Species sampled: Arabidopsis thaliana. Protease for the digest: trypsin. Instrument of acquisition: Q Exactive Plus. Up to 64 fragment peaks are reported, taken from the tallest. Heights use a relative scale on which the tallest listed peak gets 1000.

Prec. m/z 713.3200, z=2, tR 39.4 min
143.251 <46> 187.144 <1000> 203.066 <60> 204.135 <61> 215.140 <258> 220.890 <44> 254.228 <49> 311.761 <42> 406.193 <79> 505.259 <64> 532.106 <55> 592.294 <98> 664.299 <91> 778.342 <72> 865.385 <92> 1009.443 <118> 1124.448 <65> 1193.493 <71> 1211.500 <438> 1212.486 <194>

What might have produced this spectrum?
TISDGSSDASVSDGK, very high

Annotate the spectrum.
204.14 y2, 406.19 y4, 505.26 y5, 592.29 y6, 865.39 y9, 1009.44 y11, 1124.45 y12, 1211.50 y13, 215.14 b2, 1193.49 y13-H2O, 187.14 a2, 203.07 int(SD)